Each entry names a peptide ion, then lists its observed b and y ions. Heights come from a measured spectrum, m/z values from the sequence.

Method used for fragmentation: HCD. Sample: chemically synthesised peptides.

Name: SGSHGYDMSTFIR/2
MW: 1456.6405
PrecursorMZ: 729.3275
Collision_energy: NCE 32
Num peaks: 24
145.06 3 b2
175.12 19 y1
232.09 2 b3
288.20 4 y2
369.15 21 b4
426.17 18 b5
435.27 4 y3
536.32 4 y4
589.24 7 b6
613.78 63 y10²⁺
623.35 12 y5
657.30 8 y11²⁺
685.81 6 y12²⁺
704.26 10 b7
754.39 35 y6
835.30 3 b8
869.42 27 y7
922.34 1 b9
1023.38 2 b10
1032.48 31 y8
1089.50 100 y9
1170.45 2 b11
1226.56 4 y10
1283.54 1 b12

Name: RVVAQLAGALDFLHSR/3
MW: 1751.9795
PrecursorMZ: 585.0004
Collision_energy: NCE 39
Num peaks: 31
175.12 11 y1
200.11 8 y3²⁺
256.18 1 b2
256.65 2 y4²⁺
262.15 13 y2
277.67 9 b5²⁺
330.18 5 y5²⁺
334.22 10 b6²⁺
355.25 9 b3
369.73 8 b7²⁺
387.70 4 y6²⁺
398.25 3 b8²⁺
399.21 25 y3
426.28 27 b4
444.24 4 y7²⁺
479.76 1 y8²⁺
508.27 1 y9²⁺
512.29 19 y4
554.34 100 b5
659.36 45 y5
667.42 36 b6
738.46 8 b7
774.39 44 y6
795.48 27 b8
866.52 19 b9
887.47 17 y7
958.51 7 y8
1015.53 32 y9
1086.57 14 y10
1094.63 9 b11
1199.65 2 y11

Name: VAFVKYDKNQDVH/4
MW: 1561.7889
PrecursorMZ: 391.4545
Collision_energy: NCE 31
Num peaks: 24
156.08 100 y1
171.11 9 b2
255.15 39 y2
306.64 2 y5²⁺
317.85 3 b8³⁺
318.18 5 b3
354.71 1 b6²⁺
370.17 8 y3
370.69 6 y6²⁺
382.86 3 y9³⁺
415.88 5 y10³⁺
428.20 5 y7²⁺
464.90 13 y11³⁺
476.27 1 b8²⁺
488.58 16 y12³⁺
498.23 6 y4
509.73 18 y8²⁺
573.78 34 y9²⁺
612.27 12 y5
623.31 21 y10²⁺
696.85 5 y11²⁺
740.37 6 y6
855.40 7 y7
1018.46 10 y8